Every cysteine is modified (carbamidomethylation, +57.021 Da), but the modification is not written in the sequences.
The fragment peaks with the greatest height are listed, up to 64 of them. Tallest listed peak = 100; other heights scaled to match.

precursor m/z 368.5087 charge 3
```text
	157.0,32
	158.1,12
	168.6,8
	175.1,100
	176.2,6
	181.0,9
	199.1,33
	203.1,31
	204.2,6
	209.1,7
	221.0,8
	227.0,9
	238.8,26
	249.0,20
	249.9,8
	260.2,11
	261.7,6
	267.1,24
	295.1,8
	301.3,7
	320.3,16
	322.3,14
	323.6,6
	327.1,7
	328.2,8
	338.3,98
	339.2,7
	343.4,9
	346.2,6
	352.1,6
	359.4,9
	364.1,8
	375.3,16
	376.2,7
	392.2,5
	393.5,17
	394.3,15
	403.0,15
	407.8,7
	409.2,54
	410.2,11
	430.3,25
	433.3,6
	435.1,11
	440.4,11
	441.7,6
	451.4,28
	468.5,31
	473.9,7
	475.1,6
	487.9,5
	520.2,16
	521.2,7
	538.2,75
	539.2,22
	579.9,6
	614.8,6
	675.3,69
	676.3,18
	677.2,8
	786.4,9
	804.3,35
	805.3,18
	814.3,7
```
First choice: TTPEHESFR (prob. 99%)
Elemental formula: C47H70N14O17
Calculated mass: 1102.5043 Da
Precursor error: -0.1 ppm
Share of listed intensity explained: 56%
Source protein: Rubredoxin (HMPREF0389_01462, D6GTM4)
Residues: 5-13
Species: Filifactor alocis
Order not fixed by the main ion series: none
Fragment assignments:
y1+	175.1
y5++	338.3
y4+	538.2
y5+	675.3
y3+	409.2
y6+	804.3
y1-H2O+	157.0
b2+	203.1
y7++	451.4
y4+ M+1	539.2
y6+ M+1	805.3
y5+ M+1	676.3
y4-H2O+	520.2
y6++	403.0
y2+	322.3
y3+ M+1	410.2
y6-H2O+	786.4

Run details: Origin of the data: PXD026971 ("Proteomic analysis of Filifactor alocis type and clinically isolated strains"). Sample organism: Filifactor alocis. Conditions of this sample: material: cells; medium: fastidious anaerobe agar; time: 3 days; extract: tryptic digest (PreOmics iST). Cleaved with trypsin. MS2 spectra: HCD, acquired on Orbitrap Fusion. The fragment scans are low resolution (about ±0.5 m/z).